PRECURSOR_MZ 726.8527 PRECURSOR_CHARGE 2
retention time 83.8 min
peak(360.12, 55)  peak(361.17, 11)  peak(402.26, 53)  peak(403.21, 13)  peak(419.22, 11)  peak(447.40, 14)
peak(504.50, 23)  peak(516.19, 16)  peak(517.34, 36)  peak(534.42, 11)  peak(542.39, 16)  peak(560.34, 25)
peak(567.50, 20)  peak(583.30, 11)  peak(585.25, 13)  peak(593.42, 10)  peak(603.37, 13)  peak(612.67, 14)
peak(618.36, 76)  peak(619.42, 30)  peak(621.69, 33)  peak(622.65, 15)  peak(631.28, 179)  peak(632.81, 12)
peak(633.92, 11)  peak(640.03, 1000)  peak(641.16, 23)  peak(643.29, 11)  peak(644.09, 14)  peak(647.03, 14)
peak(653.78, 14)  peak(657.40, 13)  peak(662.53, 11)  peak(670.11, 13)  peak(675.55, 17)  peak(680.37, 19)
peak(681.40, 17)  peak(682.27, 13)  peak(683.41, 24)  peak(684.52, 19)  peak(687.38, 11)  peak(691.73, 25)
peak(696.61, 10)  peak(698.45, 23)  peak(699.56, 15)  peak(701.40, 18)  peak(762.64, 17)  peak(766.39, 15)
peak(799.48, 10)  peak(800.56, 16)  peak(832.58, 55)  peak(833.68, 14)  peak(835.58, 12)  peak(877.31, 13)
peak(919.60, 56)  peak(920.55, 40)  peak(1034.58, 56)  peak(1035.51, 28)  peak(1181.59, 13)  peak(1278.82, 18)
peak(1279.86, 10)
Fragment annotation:
mz,ion
402.26,y3 +NLR
517.34,y4 +D
618.36,y5 +T
832.58,y7 +LT
919.60,y8 +S
1034.58,y9 +D
640.03,y11++ +PF
683.41,y12++ +S
631.28,y11-H2O++ or y11-NH3++
403.21,y3 13C
619.42,y5 13C
833.68,y7 13C
920.55,y8 13C
1035.51,y9 13C
Proposed peptide: SSPFDSLTTDNLR (confident)
Calculated monoisotopic mass: 1451.6892 Da; Precursor mass error: +1.1 ppm; Explained intensity: 69%; Bond coverage: 8 of 12; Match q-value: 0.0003

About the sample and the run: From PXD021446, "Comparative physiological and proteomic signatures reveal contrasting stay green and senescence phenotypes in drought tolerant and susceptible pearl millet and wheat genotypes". Species in the dataset: Triticum aestivum and [Pennisetum] glaucum subsp. monodii. Comparative physiological and proteomic study of drought stress responses in drought-tolerant and susceptible genotypes of pearl millet (843-22B, ICTP8203) and wheat (White Fife, TRI 5630). Roots, leaves and seeds were collected from well-watered control and drought-stressed plants with four biological replicates per condition to define stay-green and senescence proteome signatures. Experimental condition: extract: total protein, SDS-PAGE pre-fractionated, in-gel tryptic digest. Protease used: trypsin. Setup: LTQ Orbitrap Elite, CID. MS2 resolution: low (0.5 m/z tolerance).